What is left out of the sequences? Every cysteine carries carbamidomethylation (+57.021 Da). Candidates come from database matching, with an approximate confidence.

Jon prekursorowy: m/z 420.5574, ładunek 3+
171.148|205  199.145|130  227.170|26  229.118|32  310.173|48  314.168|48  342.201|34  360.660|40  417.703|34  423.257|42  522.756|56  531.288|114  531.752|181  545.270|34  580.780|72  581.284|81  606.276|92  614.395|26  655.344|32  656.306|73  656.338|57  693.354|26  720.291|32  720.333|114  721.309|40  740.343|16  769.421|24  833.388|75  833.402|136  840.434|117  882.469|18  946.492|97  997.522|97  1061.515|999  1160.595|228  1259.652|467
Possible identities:
- VVDLINHM[Oxidation]FR (confident)
Elemental formula: C56H90N16O15S
Calculated mass: 1258.6492 Da
Precursor error: +0.9 ppm
Cleavages seen: 6 of 9
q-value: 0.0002
Annotated peaks:
171.148|205(a2)  199.145|130(b2)  227.170|26(unassigned)  229.118|32(int DL)  310.173|48(unassigned)  314.168|48(b3)  342.201|34(int DLI)  360.660|40(y5++)  417.703|34(unassigned)  423.257|42(unassigned)  522.756|56(y8-NH3++)  531.288|114(unassigned)  531.752|181(unassigned)  545.270|34(unassigned)  580.780|72(unassigned)  581.284|81(unassigned)  606.276|92(y4)  614.395|26(unassigned)  655.344|32(unassigned)  656.306|73(unassigned)  656.338|57(unassigned)  693.354|26(unassigned)  720.291|32(unassigned)  720.333|114(y5)  721.309|40(unassigned)  740.343|16(unassigned)  769.421|24(unassigned)  833.388|75(unassigned)  833.402|136(y6)  840.434|117(unassigned)  882.469|18(unassigned)  946.492|97(y7)  997.522|97(y8-CH4SO)  1061.515|999(y8)  1160.595|228(y9)  1259.652|467(precursor)

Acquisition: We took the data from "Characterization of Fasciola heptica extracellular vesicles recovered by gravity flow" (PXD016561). The origin of the sample is Fasciola hepatica. Recorded for this sample: material: extracellular vesicles from excretory-secretory products; time: adult stage, 5 h culture; extract: gravity flow dialysis isolation. Digest: trypsin.